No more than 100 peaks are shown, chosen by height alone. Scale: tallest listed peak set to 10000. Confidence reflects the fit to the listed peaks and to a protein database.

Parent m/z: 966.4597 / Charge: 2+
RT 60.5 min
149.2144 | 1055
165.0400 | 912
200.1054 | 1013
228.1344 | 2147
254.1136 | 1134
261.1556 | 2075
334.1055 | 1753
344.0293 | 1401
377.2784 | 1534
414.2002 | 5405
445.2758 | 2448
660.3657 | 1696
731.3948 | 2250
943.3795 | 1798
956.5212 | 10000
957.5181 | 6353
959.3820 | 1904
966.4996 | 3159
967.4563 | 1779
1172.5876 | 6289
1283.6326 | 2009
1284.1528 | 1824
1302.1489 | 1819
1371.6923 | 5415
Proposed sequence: NIDAM(+15.99)AQSEPQASQAINK - very strong, 99%
Monoisotopic mass: 1930.9055 Da | Precursor error: -0.3 ppm | Intensity explained: 74% | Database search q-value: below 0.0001 | Source protein: Myristoyl transferase (B9G79_05555, A0A1Z3N6P3) | Location: 194-211 | Observed mass: 1930.905 Da
Peak identities:
228.1344,b2
261.1556,y2
334.1055,int(DAM(+15.99))
414.2002,b4
445.2758,y4
660.3657,y6
731.3948,y7
956.5212,y9
957.5181,y9 13C
959.3820,b9-NH3
1172.5876,y11
1283.6326,y12-NH3
1371.6923,y13

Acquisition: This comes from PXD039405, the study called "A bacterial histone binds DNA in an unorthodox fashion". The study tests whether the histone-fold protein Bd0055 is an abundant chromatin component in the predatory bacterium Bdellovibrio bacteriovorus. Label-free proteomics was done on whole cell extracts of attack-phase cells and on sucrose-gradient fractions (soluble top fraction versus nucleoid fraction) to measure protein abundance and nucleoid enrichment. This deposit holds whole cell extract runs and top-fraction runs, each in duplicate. Whole cell extracts or sucrose-gradient fractions digested with LysC/trypsin (iST PreOmics kit); nano-LC C18 with DMSO/formic acid gradients; data-dependent positive mode on Q Exactive (HCD) or LTQ Orbitrap Velos (CID); MaxQuant label-free quantification. Recorded for this sample: organism: Bdellovibrio bacteriovorus; material: cells; extract: whole cell extract; method: Q Exactive, HCD, 120 min gradient. Cleavage enzyme: trypsin. How were the ions fragmented? By HCD.